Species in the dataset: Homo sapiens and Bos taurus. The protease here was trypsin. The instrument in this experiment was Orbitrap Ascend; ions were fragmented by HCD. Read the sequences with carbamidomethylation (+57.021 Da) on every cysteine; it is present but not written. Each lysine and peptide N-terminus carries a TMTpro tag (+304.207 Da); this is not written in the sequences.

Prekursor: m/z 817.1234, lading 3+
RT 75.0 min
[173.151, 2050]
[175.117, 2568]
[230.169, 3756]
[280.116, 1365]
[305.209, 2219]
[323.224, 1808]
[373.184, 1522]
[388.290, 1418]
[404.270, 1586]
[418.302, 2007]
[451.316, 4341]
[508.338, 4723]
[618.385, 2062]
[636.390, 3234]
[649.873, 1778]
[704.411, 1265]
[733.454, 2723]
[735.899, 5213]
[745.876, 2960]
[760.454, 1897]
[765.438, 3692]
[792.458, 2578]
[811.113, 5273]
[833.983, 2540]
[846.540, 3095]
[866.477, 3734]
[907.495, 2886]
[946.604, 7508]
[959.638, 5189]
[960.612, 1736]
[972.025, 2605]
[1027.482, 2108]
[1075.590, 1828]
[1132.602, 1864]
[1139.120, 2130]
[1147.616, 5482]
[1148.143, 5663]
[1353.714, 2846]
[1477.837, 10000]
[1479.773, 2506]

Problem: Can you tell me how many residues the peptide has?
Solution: A total of 17 residues.

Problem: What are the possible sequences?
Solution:
* LLTTILHSDGDLTEQGK	secure, 99%

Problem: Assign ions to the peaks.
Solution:
811.113,precursor-H2O^3+
735.899,b11^2+
959.638,b6
508.338,y2
451.316,y1
866.477,y5
765.438,y4
636.390,y3
846.540,b5
745.876,y11^2+
907.495,b14^2+
792.458,b12^2+
833.983,b13-H2O^2+
305.209,intact tag
618.385,y3-H2O
418.302,b1
649.873,b9^2+

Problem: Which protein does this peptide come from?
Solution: Sister chromatid cohesion protein PDS5 homolog B (PDS5B, Q9NTI5, Homo sapiens), residues 853 to 869 (other genes whose proteins hold it: 1).

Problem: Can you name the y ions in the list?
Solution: y1, y2, y3, y4, y5 and y11.

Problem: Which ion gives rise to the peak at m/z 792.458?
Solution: The ion observed at m/z 792.458 is b12^2+. It represents the first 12 residues (LLTTILHSDGDL), charge 2+.